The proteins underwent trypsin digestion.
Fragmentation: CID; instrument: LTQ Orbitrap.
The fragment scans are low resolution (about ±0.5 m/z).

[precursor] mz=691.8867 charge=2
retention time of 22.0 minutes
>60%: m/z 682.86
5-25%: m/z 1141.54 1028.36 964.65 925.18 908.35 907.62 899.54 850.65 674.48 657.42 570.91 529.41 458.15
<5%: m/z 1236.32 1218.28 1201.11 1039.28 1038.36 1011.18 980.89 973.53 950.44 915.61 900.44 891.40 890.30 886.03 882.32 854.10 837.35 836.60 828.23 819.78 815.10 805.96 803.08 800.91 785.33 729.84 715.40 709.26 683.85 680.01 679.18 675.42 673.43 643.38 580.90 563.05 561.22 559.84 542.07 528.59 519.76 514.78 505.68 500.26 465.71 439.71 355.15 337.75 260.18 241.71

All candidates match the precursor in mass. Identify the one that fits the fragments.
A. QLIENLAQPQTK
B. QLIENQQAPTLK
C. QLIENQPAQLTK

B. Matching the b and y ions to the spectrum gives 9 for A, 15 for B and 11 for C.

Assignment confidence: 0.99
Marked peaks: 458.15 (y4); 529.41 (y5); 657.42 (y6); 785.33 (y7); 899.54 (y8); 1028.36 (y9); 514.78 (y9²⁺); 1141.54 (y10); 355.15 (b3); 925.18 (b8); 709.26 (b6-NH3); 837.35 (b7-NH3); 908.35 (b8-NH3); 682.86 (precursor-H2O²⁺); 900.44 (y8+i)